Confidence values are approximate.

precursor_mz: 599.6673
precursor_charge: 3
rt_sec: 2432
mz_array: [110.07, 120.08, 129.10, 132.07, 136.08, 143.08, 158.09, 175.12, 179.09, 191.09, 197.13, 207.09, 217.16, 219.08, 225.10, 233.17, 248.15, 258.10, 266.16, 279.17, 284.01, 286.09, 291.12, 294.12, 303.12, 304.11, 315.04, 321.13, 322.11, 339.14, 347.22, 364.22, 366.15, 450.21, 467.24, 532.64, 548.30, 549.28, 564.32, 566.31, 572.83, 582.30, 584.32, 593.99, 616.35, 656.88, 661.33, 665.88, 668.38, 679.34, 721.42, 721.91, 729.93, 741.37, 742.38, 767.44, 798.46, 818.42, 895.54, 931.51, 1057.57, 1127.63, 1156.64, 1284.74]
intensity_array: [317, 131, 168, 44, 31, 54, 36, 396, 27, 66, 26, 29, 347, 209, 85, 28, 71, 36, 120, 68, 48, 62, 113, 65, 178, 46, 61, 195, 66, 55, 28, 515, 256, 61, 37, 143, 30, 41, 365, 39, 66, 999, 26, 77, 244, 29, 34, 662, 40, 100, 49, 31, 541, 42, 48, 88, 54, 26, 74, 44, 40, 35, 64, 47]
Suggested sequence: NSHKVSPVLRDFLER [99%]
Modified residues: none | Share of listed intensity explained: 51% | Cleavages seen: 8 of 14 | From protein: Serine/threonine-protein kinase PAK 6 (PAK6, Q9NQU5) | Location: 623-637 | Stretches of unproven order: N1-S2, P7-R10, F12-E14
Marked peaks:
m/z 110.07: imm(H)
m/z 120.08: imm(F)
m/z 158.09: y_1-NH3
m/z 175.12: y_1
m/z 197.13: internal PV
m/z 207.09: internal SH-H2O
m/z 225.10: internal SH
m/z 266.16: internal HK
m/z 321.13: b_3-H2O
m/z 322.11: b_3-NH3
m/z 339.14: b_3
m/z 450.21: b_4-NH3
m/z 467.24: b_4
m/z 532.64: y_13³⁺
m/z 548.30: b_5-H2O
m/z 549.28: b_5-NH3
m/z 564.32: y_4
m/z 566.31: b_5
m/z 572.83: y_9²⁺
m/z 593.99: precursor-NH3³⁺
m/z 616.35: y_10²⁺
m/z 656.88: y_11-H2O²⁺
m/z 661.33: y_5-H2O
m/z 665.88: y_11²⁺
m/z 679.34: y_5
m/z 721.42: y_12-NH3²⁺
m/z 729.93: y_12²⁺
m/z 798.46: y_13²⁺
m/z 818.42: y_6-NH3
m/z 931.51: y_7-NH3
m/z 1127.63: y_9-NH3

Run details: The sample was sourced from Homo sapiens. The protease here was trypsin. Fragmented by HCD.